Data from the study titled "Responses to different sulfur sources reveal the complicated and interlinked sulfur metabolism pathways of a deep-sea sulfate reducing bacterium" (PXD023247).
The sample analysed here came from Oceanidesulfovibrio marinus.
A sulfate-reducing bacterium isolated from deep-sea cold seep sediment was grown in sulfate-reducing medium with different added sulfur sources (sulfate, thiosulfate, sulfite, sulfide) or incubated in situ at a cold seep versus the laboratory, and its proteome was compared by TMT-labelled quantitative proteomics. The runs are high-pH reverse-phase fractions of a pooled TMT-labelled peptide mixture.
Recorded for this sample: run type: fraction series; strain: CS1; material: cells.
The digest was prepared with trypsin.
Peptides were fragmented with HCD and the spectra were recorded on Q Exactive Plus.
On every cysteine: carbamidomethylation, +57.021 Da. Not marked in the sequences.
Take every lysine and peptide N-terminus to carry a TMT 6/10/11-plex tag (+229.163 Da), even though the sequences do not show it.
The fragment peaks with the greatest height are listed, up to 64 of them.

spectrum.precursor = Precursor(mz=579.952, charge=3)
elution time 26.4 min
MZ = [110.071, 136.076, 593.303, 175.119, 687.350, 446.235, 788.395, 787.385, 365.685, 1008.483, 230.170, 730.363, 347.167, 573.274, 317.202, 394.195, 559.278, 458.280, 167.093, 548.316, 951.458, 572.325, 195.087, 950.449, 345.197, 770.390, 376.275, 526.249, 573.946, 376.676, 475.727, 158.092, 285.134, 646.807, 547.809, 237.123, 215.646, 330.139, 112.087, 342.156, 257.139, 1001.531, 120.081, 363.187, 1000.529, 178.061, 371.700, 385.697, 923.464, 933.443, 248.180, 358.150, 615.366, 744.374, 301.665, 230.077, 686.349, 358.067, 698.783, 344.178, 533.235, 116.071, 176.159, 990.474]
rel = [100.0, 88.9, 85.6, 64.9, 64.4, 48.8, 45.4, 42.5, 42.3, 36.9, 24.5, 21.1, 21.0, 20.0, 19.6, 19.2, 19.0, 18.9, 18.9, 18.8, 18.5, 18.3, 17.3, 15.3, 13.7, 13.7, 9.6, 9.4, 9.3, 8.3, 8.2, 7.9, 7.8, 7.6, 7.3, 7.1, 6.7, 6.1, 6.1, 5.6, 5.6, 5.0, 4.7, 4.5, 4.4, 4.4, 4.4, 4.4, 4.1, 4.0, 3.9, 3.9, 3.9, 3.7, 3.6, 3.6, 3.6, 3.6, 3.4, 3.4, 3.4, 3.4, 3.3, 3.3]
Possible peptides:
  DINDTYGHFVGDR	confident, 99%
PTMs: only the fixed ones
Calculated mass: 1736.8321 Da
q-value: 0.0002
Peak assignments:
y1 175.119
y3 347.167
y4 446.235
y5 593.303
y6 730.363
y6 2+ 365.685
y7 787.385
y7 2+ 394.195
y8 950.449
y8 2+ 475.727
y9 2+ 526.249
b1 345.197
b2 458.280
b3 572.325
b4 687.350
b5 788.395
b6 951.458
b7 1008.483
b8 2+ 573.274
b9 2+ 646.807
y1-NH3 158.092
y3-NH3 330.139
b5-H2O 770.390
b6-H2O 933.443
b7-H2O 990.474
a1 317.202
a6 923.464
p-H2O 3+ 573.946
internal GH-CO 167.093
internal GH 195.087
internal ND 230.077
internal HF-CO 257.139
internal HF 285.134
internal GHF 342.156
internal YGH 358.150
imm H 110.071
imm R-NH3 112.087
imm F 120.081
imm Y 136.076
cleaved tag 230.170